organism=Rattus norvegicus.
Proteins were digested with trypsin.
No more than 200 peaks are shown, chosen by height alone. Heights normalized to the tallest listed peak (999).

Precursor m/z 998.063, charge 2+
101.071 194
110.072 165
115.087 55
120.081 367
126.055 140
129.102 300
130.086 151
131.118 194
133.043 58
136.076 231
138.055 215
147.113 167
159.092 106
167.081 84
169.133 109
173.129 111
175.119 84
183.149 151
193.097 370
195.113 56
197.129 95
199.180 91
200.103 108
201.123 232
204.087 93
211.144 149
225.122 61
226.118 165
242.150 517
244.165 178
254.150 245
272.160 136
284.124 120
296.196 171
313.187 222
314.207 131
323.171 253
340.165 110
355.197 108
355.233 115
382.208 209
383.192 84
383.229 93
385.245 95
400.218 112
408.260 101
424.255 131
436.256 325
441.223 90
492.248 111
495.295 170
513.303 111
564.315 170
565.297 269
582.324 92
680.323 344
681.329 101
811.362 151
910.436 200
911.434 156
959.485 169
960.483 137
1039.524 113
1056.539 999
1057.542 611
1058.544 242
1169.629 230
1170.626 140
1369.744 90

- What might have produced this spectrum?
  LQASLLSILPPQIEDMVK
Confidence: 0.99

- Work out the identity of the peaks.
  101.071 (imm. Q), 129.102 (y1-H2O), 130.086 (y1-NH3), 147.113 (y1), 225.122 (b2-NH3), 242.150 (b2), 254.150 (int ASL-H2O), 272.160 (int ASL), 296.196 (int SLL-H2O), 313.187 (b3), 314.207 (int SLL), 323.171 (int PPQ), 382.208 (b4-H2O), 383.192 (b4-NH3), 385.245 (int ASLL), 400.218 (b4), 436.256 (int LPPQ), 492.248 (y4), 495.295 (b5-H2O), 513.303 (b5), 565.297 (int PPQIE), 680.323 (int PPQIED), 681.329 (int PPQIED isotope), 959.485 (y8), 960.483 (y8 isotope), 1056.539 (y9), 1057.542 (y9 isotope), 1058.544 (y9 2nd isotope), 1169.629 (y10), 1170.626 (y10 isotope), 1369.744 (y12)

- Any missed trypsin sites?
  Zero missed sites.

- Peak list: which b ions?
  b2, b3, b4 and b5.